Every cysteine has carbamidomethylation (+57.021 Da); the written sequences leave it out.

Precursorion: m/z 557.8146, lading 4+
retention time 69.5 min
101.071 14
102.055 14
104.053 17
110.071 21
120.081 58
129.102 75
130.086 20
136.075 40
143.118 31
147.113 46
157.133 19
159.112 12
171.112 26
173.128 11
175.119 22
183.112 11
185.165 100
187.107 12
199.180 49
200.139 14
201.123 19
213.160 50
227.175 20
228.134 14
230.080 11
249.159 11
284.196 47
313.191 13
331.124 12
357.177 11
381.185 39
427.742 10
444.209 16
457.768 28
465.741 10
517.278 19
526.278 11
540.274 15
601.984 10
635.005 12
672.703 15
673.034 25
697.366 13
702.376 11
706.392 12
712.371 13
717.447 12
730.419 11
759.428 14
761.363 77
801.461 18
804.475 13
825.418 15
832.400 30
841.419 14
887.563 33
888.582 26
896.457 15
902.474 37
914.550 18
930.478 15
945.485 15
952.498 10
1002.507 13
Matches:
- LVLVDSVVKHELASSAYNKR (0.90)
Molecular formula: C99H166N28O30; Calculated monoisotopic mass: 2227.2325 Da; Precursor error: -1.4 ppm; Bonds covered: 7 of 19; Precursor neutral mass: 2227.229 Da
Annotated peaks: [(175.119, "y1"), (825.418, "y7"), (896.457, "y8"), (702.376, "y12^2"), (902.474, "y16^2"), (601.984, "y16^3"), (635.005, "y17^3"), (672.703, "y18^3"), (213.160, "b2"), (185.165, "a2"), (102.055, "imm E"), (110.071, "imm H"), (136.075, "imm Y"), (673.034, "y18^3+i")]

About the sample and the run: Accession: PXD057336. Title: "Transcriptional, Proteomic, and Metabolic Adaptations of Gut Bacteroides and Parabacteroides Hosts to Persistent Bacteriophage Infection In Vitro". Digested with trypsin. The measurements used Orbitrap Exploris 480 as the mass spectrometer and HCD for fragmentation.